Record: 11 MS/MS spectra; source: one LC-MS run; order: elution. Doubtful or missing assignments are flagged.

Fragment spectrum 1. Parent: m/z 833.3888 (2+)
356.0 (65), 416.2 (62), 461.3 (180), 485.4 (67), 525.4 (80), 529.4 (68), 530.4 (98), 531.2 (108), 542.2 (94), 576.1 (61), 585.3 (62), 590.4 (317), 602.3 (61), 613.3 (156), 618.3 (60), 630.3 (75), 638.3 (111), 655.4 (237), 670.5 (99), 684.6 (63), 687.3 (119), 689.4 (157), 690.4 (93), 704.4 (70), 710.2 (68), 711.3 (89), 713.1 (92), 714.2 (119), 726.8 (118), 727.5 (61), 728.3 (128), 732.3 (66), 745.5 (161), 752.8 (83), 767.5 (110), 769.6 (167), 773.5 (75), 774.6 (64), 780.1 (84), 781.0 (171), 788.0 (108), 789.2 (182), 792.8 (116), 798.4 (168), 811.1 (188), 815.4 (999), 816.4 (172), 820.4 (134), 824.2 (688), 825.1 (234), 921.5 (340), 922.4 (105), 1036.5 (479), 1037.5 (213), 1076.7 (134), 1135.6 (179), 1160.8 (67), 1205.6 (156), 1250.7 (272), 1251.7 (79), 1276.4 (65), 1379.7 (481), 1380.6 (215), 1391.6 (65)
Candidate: [Carbamidomethyl]-TKEDVDTMVEAGASR
Estimated probability: 0.70
Ions assigned: 824.2 [precursor-H2O++] | 1379.7 [y13] | 1036.5 [y10] | 921.5 [y9] | 590.4 [y6] | 1250.7 [y12] | 1380.6 [y13 isotope] | 1037.5 [y10 isotope] | 461.3 [y5] | 1135.6 [y11] | 745.5 [b6 or y14-H2O++] | 689.4 [y7] | 613.3 [b5-NH3] | 1205.6 [b10] | 820.4 [y8] | 728.3 [b6-NH3] | 531.2 [b4] | 922.4 [y9 isotope] | 1251.7 [y12 isotope] | 630.3 [b5] | 416.2 [b3] | 602.3 [a5] | 727.5 [b6-H2O]

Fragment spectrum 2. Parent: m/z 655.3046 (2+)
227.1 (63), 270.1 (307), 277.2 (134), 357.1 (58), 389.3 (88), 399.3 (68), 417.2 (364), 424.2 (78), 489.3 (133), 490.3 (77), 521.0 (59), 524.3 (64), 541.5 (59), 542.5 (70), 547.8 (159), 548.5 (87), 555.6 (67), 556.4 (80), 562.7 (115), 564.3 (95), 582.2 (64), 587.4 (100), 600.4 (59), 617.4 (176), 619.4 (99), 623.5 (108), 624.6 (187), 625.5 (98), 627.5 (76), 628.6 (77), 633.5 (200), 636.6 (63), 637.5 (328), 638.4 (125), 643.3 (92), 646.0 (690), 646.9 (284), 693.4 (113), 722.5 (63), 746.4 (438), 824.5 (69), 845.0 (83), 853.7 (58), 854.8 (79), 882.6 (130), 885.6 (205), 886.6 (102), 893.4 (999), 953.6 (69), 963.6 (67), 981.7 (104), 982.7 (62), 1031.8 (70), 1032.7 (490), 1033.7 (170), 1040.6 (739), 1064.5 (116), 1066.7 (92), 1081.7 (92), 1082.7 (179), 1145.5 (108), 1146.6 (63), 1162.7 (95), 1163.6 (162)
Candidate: [Delta:H(2)C(2)]-DQFFEQNEVK
Estimated probability: 0.75
Ions assigned: 893.4 [y7] | 1040.6 [y8] | 646.0 [precursor-H2O++] | 746.4 [y6] | 417.2 [b3] | 270.1 [b2] | 617.4 [y5] | 1163.6 [b9] | 489.3 [y4] | 1064.5 [b8] | 693.4 [b5] | 1145.5 [b9-H2O] | 564.3 [b4] | 389.3 [a3] | 399.3 [b3-H2O] | 521.0 [y8++] | 600.4 [y5-NH3]

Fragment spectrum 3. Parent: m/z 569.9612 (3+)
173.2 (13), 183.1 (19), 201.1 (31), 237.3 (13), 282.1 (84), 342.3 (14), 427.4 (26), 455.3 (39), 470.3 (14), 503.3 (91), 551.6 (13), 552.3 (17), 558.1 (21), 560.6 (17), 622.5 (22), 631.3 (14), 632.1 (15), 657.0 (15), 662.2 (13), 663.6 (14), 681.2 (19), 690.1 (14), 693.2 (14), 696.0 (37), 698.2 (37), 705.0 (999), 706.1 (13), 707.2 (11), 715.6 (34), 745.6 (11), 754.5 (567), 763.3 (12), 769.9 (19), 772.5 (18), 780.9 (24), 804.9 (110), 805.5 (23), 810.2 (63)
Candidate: VTVPVAIHLDHGSSFE
Estimated probability: 0.90
Ions assigned: 705.0 [y13++] | 754.5 [y14++] | 804.9 [y15++] | 503.3 [y14+++] | 282.1 [b3-H2O] | 696.0 [y13-H2O++] | 201.1 [b2] | 780.9 [b15++]

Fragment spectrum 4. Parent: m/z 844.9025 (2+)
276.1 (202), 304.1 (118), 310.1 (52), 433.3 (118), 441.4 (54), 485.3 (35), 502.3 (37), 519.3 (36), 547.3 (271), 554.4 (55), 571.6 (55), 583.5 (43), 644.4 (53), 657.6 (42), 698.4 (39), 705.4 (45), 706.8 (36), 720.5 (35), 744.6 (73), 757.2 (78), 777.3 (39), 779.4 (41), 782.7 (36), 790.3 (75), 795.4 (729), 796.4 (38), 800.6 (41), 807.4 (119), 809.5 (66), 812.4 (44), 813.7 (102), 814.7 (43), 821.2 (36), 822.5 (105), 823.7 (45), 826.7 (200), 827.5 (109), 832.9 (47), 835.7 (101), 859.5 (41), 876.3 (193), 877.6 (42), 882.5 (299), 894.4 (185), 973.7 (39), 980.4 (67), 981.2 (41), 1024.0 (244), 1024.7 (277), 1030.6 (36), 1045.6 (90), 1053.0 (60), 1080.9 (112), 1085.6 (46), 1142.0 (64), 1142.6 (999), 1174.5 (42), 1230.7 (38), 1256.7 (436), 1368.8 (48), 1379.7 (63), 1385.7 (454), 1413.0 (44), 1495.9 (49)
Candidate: [Carbamidomethyl]-FVENPYSPGSLMYK
Estimated probability: 0.65
Ions assigned: 1142.6 [y10] | 795.4 [y7] | 1385.7 [y12] | 1256.7 [y11] | 882.5 [y8] | 547.3 [b4] | 276.1 [a2] | 894.4 [b7] | 807.4 [b6] | 304.1 [b2] | 433.3 [b3] | 835.7 [precursor-H2O++] | 1045.6 [y9] | 790.3 [b6-NH3] | 1379.7 [b12] | 554.4 [y4] | 441.4 [y3] | 644.4 [b5] | 310.1 [y2] | 779.4 [a6] | 698.4 [y6] | 1230.7 [b11-H2O] | 796.4 [y7 isotope] | 519.3 [a4] | 1030.6 [b9-H2O]

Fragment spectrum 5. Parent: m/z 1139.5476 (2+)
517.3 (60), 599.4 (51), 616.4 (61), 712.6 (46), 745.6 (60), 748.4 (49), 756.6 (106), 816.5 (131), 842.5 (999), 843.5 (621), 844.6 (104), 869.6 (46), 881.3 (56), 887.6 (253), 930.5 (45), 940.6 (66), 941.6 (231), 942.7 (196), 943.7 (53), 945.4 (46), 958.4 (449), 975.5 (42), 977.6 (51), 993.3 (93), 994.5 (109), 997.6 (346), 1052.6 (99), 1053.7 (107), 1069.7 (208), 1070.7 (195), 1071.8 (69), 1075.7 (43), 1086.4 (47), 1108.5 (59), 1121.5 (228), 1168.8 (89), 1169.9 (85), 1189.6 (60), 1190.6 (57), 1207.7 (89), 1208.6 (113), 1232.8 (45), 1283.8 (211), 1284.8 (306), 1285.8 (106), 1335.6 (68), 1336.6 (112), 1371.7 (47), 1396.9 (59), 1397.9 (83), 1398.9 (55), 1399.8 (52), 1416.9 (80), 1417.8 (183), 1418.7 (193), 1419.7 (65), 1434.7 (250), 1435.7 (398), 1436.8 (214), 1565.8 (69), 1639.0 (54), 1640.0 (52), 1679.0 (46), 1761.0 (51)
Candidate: MTEEM[Oxidation]NQIDVQVPEVGDVVK as its M+2 isotope
Estimated probability: 0.60
Alternative assignments: M[Oxidation]TEEMNQIDVQVPEVGDVVK as its M+2 isotope (0.35)
Ions assigned for the leading candidate: 842.5 [y8] | 843.5 [y8 isotope] | 958.4 [y17++] | 1434.7 [b12] | 941.6 [y9] | 1283.8 [y12] | 1069.7 [y10] | 1052.6 [y10-NH3] | 993.3 [b8] | 1207.7 [b10] | 1168.8 [y11] | 1335.6 [b11] | 616.4 [y6] | 517.3 [y5] | 745.6 [y7] | 1189.6 [b10-H2O] | 1108.5 [b9] | 1396.9 [y13] | 1639.0 [y15] | 1640.0 [y15 isotope] | 599.4 [y6-NH3] | 975.5 [b8-H2O]

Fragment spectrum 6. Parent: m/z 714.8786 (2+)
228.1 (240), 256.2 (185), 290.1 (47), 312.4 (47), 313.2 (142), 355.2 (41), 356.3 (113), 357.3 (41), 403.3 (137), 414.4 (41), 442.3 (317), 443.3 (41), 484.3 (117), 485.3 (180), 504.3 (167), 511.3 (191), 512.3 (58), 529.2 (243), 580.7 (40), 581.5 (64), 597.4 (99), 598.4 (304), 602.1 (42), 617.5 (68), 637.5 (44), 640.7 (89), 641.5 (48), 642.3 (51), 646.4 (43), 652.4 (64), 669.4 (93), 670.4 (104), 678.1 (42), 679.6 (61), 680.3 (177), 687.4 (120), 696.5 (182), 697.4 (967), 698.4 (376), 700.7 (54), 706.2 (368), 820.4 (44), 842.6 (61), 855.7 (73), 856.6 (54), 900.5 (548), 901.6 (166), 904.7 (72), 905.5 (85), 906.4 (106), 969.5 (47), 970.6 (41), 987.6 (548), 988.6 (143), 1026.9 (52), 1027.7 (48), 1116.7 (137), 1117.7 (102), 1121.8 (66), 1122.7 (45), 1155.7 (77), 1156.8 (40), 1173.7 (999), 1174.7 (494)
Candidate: [Carbamidomethyl]-VVGESWPLTIDR
Estimated probability: 0.70
Ions assigned: 1173.7 [y10] | 697.4 [b6-H2O or y6-NH3] | 900.5 [y7] | 987.6 [y8] | 1174.7 [y10 isotope] | 706.2 [precursor-H2O++] | 442.3 [b4] | 529.2 [b5] | 228.1 [a2] | 511.3 [b5-H2O] | 256.2 [b2] | 696.5 [y6-H2O] | 485.3 [y8-H2O++] | 504.3 [y4] | 901.6 [y7 isotope] | 988.6 [y8 isotope] | 313.2 [b3] | 1116.7 [y9] | 403.3 [y3] | 1117.7 [y9 isotope] | 1155.7 [y10-H2O] | 617.5 [y5] | 1121.8 [b10-H2O] | 969.5 [y8-H2O] | 290.1 [y2] | 1122.7 [b10-H2O isotope] | 443.3 [b4 isotope] | 414.4 [a4] | 1156.8 [y10-H2O isotope]

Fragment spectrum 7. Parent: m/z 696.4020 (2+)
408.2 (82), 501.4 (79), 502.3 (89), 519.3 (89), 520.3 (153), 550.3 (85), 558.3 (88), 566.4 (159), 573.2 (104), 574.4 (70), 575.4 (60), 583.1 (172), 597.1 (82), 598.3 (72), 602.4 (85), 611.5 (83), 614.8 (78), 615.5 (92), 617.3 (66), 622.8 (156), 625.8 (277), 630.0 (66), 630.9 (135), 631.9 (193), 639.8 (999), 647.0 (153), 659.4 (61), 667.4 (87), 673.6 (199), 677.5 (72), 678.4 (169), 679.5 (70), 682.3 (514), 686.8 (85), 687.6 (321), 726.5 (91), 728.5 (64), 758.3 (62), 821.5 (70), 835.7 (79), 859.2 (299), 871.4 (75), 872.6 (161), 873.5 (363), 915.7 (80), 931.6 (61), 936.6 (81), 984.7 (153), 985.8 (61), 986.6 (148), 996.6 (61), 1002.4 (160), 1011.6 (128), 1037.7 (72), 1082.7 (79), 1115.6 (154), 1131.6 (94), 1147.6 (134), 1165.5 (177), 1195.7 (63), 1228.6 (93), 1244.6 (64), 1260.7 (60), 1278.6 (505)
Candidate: unassigned

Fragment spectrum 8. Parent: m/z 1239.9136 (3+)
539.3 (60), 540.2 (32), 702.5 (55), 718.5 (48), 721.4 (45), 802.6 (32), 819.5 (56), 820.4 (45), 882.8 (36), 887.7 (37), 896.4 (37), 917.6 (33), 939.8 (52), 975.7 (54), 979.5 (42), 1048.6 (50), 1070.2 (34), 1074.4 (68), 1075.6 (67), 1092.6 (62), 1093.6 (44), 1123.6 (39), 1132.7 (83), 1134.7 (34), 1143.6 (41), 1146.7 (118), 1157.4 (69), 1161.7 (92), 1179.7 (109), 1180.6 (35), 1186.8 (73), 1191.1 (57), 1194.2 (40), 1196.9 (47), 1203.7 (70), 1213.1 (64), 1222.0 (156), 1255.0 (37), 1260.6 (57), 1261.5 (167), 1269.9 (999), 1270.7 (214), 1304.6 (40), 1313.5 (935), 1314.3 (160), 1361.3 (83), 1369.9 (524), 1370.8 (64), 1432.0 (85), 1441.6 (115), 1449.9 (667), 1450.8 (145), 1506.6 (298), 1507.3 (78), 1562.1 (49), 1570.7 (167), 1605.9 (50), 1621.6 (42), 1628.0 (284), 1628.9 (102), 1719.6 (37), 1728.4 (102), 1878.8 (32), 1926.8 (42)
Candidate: YVSLDQLC[Carbamidomethyl]LSPQC[Carbamidomethyl]GFASTEEGN[Deamidated]KLTEEQQWAK
Estimated probability: 0.80
Ions assigned: 1269.9 [y22++] | 1313.5 [y23++] | 1449.9 [y25++] | 1369.9 [y24++] | 1506.6 [y26++] | 1628.0 [y28++] | 1261.5 [y22-H2O++ or y22-NH3++] | 1570.7 [y27++] | 1222.0 [y21++] | 1146.7 [y30-H2O+++] | 1441.6 [y25-NH3++ or y25-H2O++] | 1179.7 [b10 or y31-H2O+++] | 1728.4 [y30++] | 1161.7 [b10-H2O] | 1132.7 [y9] | 1361.3 [y24-H2O++] | 1074.4 [b9-H2O] | 1092.6 [b9] | 1260.6 [y10] | 819.5 [b7] | 975.7 [y17++] | 939.8 [y16++] | 1093.6 [b9 isotope] | 979.5 [b8] | 1621.6 [b14] | 1926.8 [b17] | 1143.6 [b20++] | 1304.6 [y23-H2O++] | 896.4 [y15++] | 1070.2 [b19-H2O++] | 1134.7 [b20-H2O++] | 1878.8 [y16]

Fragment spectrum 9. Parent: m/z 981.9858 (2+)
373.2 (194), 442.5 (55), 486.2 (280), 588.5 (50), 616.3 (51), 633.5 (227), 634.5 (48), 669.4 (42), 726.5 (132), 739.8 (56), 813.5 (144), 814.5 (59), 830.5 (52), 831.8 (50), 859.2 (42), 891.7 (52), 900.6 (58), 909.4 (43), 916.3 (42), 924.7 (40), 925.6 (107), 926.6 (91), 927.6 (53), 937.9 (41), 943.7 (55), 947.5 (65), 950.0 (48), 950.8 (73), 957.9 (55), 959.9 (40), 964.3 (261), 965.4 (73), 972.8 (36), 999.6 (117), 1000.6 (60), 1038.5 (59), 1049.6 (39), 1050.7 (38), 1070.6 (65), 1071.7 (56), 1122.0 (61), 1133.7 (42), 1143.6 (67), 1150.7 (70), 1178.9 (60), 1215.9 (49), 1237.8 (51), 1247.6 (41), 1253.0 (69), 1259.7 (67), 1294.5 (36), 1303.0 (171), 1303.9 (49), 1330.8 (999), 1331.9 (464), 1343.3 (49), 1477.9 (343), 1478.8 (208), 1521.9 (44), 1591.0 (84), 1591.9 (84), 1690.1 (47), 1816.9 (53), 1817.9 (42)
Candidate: [Carbamidomethyl]-SEVIFPYAWSGPYYVK
Estimated probability: 0.70
Ions assigned: 1330.8 [y11] | 1331.9 [y11 isotope] | 1477.9 [y12] | 486.2 [b4] | 633.5 [b5] | 1478.8 [y12 isotope] | 373.2 [b3] | 813.5 [y7] | 726.5 [y6] | 999.6 [y8] | 1591.9 [y13 isotope] | 1591.0 [y13] | 1150.7 [b9] | 1070.6 [y9] | 1000.6 [y8 isotope] | 814.5 [y7 isotope] | 1071.7 [y9 isotope] | 1816.9 [b15] | 1237.8 [b10] | 634.5 [b5 isotope] | 1690.1 [y14] | 669.4 [y5] | 1817.9 [b15 isotope] | 1133.7 [b9-NH3]

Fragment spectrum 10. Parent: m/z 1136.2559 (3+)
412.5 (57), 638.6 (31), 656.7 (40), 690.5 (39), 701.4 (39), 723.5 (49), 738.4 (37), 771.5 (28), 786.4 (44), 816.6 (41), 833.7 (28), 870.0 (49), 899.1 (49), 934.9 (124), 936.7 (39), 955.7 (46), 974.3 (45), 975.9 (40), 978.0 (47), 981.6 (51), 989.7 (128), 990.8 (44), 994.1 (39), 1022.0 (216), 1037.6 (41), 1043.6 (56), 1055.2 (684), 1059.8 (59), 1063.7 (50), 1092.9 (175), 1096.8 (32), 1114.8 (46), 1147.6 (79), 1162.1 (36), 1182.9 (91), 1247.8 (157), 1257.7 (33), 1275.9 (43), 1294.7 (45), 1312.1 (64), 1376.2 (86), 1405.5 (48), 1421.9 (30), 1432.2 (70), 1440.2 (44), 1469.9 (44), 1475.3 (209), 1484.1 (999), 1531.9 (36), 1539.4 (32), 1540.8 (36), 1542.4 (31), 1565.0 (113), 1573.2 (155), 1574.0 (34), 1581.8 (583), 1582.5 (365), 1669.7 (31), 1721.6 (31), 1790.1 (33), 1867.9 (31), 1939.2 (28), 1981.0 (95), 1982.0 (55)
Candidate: GYAVGQFNLNNLEFTQAILQAAEEEKSPVIL
Estimated probability: 0.90
Ions assigned: 1484.1 [b27++] | 1581.8 [b29++] | 1573.2 [b29-H2O++ or b29-NH3++] | 934.9 [b17++] | 1981.0 [b18] | 1182.9 [b22++] | 1376.2 [b25++] | 1043.6 [y9] | 1982.0 [b18 isotope] | 723.5 [b7] | 899.1 [b16++] | 870.0 [y16++] | 1440.2 [b26++] | 994.1 [y18++] | 1867.9 [b17]

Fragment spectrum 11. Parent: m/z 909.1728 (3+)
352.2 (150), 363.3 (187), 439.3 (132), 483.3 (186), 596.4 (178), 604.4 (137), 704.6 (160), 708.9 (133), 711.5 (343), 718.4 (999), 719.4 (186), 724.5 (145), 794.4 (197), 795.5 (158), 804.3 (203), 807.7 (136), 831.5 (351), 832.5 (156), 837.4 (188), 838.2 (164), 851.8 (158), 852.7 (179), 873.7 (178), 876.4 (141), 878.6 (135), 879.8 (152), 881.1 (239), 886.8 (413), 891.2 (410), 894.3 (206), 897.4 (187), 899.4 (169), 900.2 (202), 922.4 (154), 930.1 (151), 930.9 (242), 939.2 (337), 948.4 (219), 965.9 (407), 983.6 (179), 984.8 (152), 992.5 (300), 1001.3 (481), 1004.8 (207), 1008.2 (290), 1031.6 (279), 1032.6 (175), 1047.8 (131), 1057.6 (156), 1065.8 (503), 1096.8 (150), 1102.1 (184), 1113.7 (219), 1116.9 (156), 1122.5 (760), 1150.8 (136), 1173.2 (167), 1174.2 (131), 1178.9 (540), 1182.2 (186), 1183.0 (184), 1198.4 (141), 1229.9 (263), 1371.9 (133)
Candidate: [Delta:H(2)C(2)]-ELTILDPALGTGNLLFTVLNQLSEK
Estimated probability: 0.85
Ions assigned: 718.4 [y6] | 1122.5 [y21++] | 1178.9 [y22++ or y10] | 1065.8 [y20++] | 831.5 [y7] | 711.5 [b6] | 939.2 [b18-H2O++] | 992.5 [b9] | 1008.2 [y19++] | 1031.6 [y9] | 948.4 [b18++] | 1004.8 [b19++] | 363.3 [y3] | 719.4 [y6 isotope] | 1182.2 [b22++] | 483.3 [b4] | 596.4 [b5] | 1032.6 [y9 isotope] | 1116.9 [b21-H2O++] | 832.5 [y7 isotope] | 352.2 [b3-H2O] | 604.4 [y5] | 1150.8 [b11]

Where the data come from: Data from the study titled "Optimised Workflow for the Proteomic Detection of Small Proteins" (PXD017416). The specimen is from Bacillus subtilis subsp. subtilis str. 168. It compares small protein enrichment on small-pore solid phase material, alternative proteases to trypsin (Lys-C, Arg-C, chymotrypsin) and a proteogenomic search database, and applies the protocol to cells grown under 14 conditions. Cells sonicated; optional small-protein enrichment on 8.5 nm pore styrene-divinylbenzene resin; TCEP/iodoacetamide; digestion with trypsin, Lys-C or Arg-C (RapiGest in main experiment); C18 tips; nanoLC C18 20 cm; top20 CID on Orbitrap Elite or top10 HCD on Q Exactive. The sample: strain: 168 trp+; material: cells; extract: trypsin digest; method: LTQ Orbitrap Elite, CID. Digest: trypsin. Peptides were fragmented with CID. MS2 resolution: low (0.5 m/z tolerance).